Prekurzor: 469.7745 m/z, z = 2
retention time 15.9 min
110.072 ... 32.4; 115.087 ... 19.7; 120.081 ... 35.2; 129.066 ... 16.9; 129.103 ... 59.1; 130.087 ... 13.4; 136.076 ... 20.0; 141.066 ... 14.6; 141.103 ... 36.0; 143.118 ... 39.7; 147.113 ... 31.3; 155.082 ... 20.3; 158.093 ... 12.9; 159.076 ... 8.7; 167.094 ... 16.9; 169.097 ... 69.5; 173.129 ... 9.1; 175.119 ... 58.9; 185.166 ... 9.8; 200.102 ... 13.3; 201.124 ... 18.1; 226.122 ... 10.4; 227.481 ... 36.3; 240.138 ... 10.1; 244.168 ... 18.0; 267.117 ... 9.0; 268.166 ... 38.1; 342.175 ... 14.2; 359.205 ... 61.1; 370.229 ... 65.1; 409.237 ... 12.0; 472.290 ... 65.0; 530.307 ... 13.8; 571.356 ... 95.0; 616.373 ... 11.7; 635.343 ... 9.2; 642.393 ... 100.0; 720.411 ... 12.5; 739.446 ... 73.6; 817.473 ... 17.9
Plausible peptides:
#1 [+57.0215]-AAPAPKAQK (prob. 0.75)
Marked peaks: 129.066 [b1], 129.103 [y1-18], 130.087 [y1-17], 147.113 [y1], 200.102 [b2], 370.229 [y7^2+], 571.356 [y5], 642.393 [y6], 739.446 [y7]

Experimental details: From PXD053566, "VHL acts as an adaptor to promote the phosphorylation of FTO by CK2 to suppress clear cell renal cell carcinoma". Species of origin: Homo sapiens. Digestion: trypsin. Acquisition: HCD on Q Exactive HF.